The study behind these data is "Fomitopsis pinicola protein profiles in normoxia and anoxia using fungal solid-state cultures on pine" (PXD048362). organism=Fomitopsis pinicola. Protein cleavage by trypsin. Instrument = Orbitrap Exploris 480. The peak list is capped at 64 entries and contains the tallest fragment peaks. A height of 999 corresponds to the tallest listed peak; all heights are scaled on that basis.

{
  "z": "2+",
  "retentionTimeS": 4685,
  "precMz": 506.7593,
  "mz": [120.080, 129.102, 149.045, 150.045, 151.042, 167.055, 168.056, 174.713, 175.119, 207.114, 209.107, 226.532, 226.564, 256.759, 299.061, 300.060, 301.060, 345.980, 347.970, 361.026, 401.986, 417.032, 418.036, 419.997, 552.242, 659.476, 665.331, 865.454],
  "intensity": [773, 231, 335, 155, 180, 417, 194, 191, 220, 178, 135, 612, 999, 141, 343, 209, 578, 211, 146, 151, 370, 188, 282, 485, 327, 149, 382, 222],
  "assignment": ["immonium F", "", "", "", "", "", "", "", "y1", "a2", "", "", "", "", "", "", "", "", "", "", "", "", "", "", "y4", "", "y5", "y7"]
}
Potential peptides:
- FSLIDFDR | 0.98
Formula: C47H69N11O14
Theoretical neutral mass: 1011.5025 Da
Bond coverage: 4 of 7
Order not shown by the fragments: S2-L3, D5-D7